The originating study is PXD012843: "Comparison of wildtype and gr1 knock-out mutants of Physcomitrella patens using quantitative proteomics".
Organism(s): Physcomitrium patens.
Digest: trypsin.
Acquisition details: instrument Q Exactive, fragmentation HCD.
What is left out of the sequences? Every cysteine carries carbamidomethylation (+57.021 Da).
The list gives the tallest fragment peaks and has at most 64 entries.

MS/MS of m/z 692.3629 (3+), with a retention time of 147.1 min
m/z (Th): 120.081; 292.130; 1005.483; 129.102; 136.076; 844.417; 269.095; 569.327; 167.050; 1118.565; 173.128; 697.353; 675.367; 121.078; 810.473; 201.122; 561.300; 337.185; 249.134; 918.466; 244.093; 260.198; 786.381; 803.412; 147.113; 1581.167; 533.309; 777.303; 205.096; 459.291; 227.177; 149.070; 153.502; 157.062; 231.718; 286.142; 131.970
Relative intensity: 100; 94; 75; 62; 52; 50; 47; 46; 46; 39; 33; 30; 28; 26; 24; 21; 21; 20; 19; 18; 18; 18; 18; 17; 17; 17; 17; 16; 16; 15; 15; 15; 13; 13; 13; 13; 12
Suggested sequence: DLKPENFLLSDQSEGAALK
Chance of being right: 99%
Lower-ranked matches: none
Theoretical neutral mass: 2074.0582 Da
Error: +4.2 ppm
Explained intensity: 44%
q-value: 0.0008
Assignments: 120.08 immonium F | 1005.48 y10 | 129.10 y1-H2O | 844.42 b7 | 1118.57 y11 | 697.35 b6 | 675.37 y7 | 201.12 a2 | 918.47 y9 | 260.20 y2 | 803.41 y8 | 147.11 y1 | 459.29 y5